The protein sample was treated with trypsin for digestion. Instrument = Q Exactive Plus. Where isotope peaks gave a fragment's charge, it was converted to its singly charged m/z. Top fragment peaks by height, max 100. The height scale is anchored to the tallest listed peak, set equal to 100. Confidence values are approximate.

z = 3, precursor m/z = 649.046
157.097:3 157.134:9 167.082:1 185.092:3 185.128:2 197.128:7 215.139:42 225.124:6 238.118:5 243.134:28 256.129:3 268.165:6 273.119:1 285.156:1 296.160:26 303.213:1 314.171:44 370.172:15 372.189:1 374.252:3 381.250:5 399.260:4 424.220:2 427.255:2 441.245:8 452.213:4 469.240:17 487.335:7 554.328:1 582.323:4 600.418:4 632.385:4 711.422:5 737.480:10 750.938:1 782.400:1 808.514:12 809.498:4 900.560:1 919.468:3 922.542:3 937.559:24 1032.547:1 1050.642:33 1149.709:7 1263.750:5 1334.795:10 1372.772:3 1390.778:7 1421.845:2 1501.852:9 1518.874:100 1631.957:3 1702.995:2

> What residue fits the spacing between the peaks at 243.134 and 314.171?
The separation is 71.037, consistent with alanine (A) at residue mass 71.037.

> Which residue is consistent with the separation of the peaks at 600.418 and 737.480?
The difference is 137.062, which corresponds to histidine (H), residue mass 137.059.

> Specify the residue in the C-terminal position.
Lysine (K)

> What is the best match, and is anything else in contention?
EIAIPSANVIEAHIIARK
ID confidence: 0.99
Also possible: none

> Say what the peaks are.
| m/z | ion |
|---|---|
| 157.097 | internal-PS-CO |
| 157.134 | internal-IA-CO |
| 167.082 | internal-PS-H2O |
| 185.092 | internal-PS |
| 185.128 | internal-IA |
| 215.139 | a2 |
| 225.124 | b2-H2O |
| 238.118 | internal-PSA-H2O |
| 243.134 | b2 |
| 256.129 | internal-PSA |
| 273.119 | internal-SAN |
| 285.156 | internal-ANV |
| 296.160 | b3-H2O |
| 303.213 | y2 |
| 314.171 | b3 |
| 370.172 | internal-PSAN |
| 372.189 | internal-SANV |
| 374.252 | y3 |
| 399.260 | a4 |
| 427.255 | b4 |
| 469.240 | internal-PSANV |
| 487.335 | y4 |
| 582.323 | internal-PSANVI |
| 600.418 | y5 |
| 632.385 | y11++ |
| 711.422 | y13++ |
| 737.480 | y6 |
| 750.938 | y14-H2O++ |
| 808.514 | y7 |
| 937.559 | y8 |
| 1050.642 | y9 |
| 1149.709 | y10 |
| 1263.750 | y11 |
| 1334.795 | y12 |
| 1501.852 | y14-NH3 |
| 1518.874 | y14 |
| 1631.957 | y15 |
| 1702.995 | y16 |